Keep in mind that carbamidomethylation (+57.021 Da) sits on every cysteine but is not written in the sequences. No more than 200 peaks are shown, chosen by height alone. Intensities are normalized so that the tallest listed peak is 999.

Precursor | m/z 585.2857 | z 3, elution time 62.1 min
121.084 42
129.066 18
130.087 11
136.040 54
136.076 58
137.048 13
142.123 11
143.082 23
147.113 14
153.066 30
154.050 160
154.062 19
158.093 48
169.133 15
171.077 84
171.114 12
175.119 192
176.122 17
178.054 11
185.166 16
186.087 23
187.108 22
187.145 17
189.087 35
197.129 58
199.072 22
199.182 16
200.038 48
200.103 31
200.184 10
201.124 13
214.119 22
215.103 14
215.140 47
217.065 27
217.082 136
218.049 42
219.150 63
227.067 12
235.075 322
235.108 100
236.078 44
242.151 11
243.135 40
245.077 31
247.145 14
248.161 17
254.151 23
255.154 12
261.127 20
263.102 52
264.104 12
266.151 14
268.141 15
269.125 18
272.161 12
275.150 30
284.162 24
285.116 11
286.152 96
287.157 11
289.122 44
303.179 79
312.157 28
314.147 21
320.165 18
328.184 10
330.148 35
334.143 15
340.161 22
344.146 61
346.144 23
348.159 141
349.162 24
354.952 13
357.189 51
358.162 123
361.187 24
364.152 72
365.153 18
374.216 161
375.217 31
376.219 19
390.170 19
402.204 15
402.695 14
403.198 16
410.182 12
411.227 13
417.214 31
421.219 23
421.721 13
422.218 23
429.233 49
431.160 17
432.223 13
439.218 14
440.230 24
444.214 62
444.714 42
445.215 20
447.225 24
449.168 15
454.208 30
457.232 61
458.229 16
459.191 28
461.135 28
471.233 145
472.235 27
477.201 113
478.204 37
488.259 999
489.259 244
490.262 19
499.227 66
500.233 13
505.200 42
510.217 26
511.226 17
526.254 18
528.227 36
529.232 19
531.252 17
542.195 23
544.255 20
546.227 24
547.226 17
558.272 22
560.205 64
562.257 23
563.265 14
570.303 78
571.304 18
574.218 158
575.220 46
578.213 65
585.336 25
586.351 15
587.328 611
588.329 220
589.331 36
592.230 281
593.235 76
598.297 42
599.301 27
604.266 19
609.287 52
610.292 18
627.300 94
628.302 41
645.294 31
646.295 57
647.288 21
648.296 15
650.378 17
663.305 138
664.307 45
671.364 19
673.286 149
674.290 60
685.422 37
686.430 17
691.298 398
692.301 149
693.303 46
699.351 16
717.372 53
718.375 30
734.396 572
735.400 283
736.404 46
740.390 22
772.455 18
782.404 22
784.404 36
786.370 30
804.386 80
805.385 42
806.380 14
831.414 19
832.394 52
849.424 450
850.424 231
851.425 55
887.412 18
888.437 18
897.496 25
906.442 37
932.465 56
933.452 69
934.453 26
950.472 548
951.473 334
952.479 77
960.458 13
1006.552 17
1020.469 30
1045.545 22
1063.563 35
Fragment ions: y1 +R at 175.119, y2 +Q at 303.179, y3 +A at 374.216, y4 +N at 488.259, y5 +V at 587.328, y6 +F at 734.396, y7 +D at 849.424, y8 +T at 950.472, y9 +I at 1063.563, b2 +SM[Oxidation] at 235.075, b3 +I at 348.159, b4 +E at 477.201, b5 +D at 592.230, b6 +V at 691.298, b7 +I at 804.386, y1-NH3 at 158.093, y2-NH3 at 286.152, y3-NH3 at 357.189, y4-NH3 at 471.233, y5-NH3 at 570.303, y6-NH3 at 717.372, y7-H2O at 831.414, y7-NH3 at 832.394, y8-H2O at 932.465, y8-NH3 at 933.452, y9-H2O at 1045.545, b2-CH4SO at 171.077, b2-H2O at 217.065, b3-CH4SO at 284.162, b3-H2O at 330.148, b4-H2O at 459.191, b5-H2O at 574.218, b6-CH4SO at 627.300, b6-H2O at 673.286, b7-CH4SO at 740.390, b7-H2O at 786.370, a3 at 320.165, a6 at 663.305, int NA at 186.087, int DV-CO at 187.108, int IT-CO at 187.145, int TD-CO at 189.087, int IT-H2O at 197.129, int TD-H2O at 199.072, int AQ at 200.103, int VN at 214.119, int DV at 215.103, int IT at 215.140, int TD at 217.082, int FV-CO at 219.150, int ED-H2O at 227.067, int DF-CO at 235.108, int IE at 243.135, int ED at 245.077, int FV at 247.145, int M[Oxidation]I at 261.127, int DF at 263.102, int NAQ at 314.147, int EDV at 344.146, int IED at 358.162, int FVN at 361.187, int TDF at 364.152, int M[Oxidation]IE at 390.170, int DVIT at 429.233, int FVNA at 432.223, int IEDV at 457.232, int M[Oxidation]IED at 505.200, y1 isotope at 176.122, b2 isotope at 236.078, int DF isotope at 264.104, y2-NH3 isotope at 287.157, b3 isotope at 349.162, int TDF isotope at 365.153, y3 isotope at 375.217, y4-NH3 isotope at 472.235, b4 isotope at 478.204, y4 isotope at 489.259, y4 2nd isotope at 490.262, y5-NH3 isotope at 571.304, b5-H2O isotope at 575.220, y5 isotope at 588.329, y5 2nd isotope at 589.331, b5 isotope at 593.235, b6-CH4SO isotope at 628.302, a6 isotope at 664.307, b6-H2O isotope at 674.290, b6 isotope at 692.301, b6 2nd isotope at 693.303, y6-NH3 isotope at 718.375, y6 isotope at 735.400, y6 2nd isotope at 736.404, b7 isotope at 805.385, y7 isotope at 850.424, y7 2nd isotope at 851.425, y8-NH3 isotope at 934.453, y8 isotope at 951.473, y8 2nd isotope at 952.479
ID: SM[Oxidation]IEDVITDFVNAQR
Match probability: 99%
Next best: none close
Modifications: oxidation on M2; Formula: C74H120N20O27S; Calculated monoisotopic mass: 1752.8353 Da; Bond coverage: 13 of 14; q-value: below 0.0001; Protein match: UDP-glucose 4-epimerase (FUG_LOCUS18752, A0A4E9EA64); Position in protein: 166-180; Taxon: Gibberella zeae; Neutral mass: 1752.835 Da

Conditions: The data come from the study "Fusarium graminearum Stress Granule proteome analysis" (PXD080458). The sample comes from Fusarium graminearum. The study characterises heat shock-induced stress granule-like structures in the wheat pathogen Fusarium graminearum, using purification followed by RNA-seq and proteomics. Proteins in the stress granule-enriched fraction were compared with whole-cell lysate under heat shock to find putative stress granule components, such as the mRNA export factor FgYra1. Recorded for this sample: extract: stress granule-enriched fraction. The protease used was trypsin. Instrument = Q Exactive.